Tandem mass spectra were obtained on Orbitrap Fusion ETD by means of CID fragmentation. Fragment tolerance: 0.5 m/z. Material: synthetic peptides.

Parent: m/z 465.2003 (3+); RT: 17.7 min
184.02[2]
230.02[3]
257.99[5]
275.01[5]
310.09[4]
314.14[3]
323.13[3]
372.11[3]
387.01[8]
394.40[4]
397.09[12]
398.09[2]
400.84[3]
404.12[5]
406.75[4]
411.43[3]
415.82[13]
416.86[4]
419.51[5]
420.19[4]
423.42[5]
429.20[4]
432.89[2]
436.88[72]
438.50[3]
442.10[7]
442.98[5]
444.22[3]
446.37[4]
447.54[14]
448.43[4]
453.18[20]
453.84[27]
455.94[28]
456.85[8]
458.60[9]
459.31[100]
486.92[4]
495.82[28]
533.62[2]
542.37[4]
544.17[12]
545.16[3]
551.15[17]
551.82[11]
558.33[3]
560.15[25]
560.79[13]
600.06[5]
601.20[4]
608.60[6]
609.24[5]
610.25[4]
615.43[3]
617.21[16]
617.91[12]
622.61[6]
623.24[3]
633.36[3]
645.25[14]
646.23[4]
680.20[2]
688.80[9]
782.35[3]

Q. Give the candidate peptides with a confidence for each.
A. C(cam)NEC(cam)GKTFSYK - very strong, 99%

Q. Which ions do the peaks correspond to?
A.
prec-H2O+++: 459.31
y8++: 495.82
y9++: 560.15
y9-H2O++: 551.15
y10++: 617.21
y5: 645.25
y7++: 415.82
y4: 544.17
y3: 397.09
b2: 275.01
b3: 404.12
y5 isotope: 646.23
y2: 310.09
y4 isotope: 545.16
y3 isotope: 398.09

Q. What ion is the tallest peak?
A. That peak, m/z 459.31, is prec-H2O+++: the whole peptide after loss of water.